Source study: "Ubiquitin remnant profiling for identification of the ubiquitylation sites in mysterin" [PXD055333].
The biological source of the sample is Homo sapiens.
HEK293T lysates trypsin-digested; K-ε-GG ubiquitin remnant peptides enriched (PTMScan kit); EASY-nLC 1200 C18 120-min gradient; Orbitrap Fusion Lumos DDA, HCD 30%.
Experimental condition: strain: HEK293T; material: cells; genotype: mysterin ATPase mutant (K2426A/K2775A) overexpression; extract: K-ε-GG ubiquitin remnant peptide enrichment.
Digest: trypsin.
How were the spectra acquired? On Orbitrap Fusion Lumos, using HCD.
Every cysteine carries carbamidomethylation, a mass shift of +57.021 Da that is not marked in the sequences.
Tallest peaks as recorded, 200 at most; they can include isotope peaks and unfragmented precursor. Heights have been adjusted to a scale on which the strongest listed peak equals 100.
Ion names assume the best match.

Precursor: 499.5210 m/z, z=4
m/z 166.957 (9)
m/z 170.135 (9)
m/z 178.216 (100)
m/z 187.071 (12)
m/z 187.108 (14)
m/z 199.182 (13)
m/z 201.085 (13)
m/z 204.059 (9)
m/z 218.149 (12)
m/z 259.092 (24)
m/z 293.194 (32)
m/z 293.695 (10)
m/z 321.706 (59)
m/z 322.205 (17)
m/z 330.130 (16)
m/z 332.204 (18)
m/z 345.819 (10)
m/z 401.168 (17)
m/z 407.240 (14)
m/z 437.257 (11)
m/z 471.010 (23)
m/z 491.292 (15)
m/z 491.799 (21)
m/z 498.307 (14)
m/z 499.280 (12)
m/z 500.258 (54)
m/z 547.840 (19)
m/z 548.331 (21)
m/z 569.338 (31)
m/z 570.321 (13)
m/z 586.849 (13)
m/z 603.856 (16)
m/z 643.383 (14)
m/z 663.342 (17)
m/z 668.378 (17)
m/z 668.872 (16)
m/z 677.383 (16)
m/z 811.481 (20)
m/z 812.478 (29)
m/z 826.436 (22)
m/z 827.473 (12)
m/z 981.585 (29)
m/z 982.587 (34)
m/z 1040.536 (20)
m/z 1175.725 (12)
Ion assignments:
mz,ion
218.149,y2 +AK
569.338,y5 +HTL
826.436,y7 +EQ
1040.536,y9 +DV
663.342,y12++ +GEV
What it could be:
#1 RASK[GG]IGEVDVEQHTLAK (confidence 0.90)
Modifications: a diglycine remnant of ubiquitin on K4
Elemental formula: C84H143N27O29
Monoisotopic mass: 1994.0545 Da
Intensity explained: 11%
Cleavages seen: 5 of 16
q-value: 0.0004
Order taken from the database: R1-I5, G6-V8, D9-V10, E11-Q12, H13-L15, A16-K17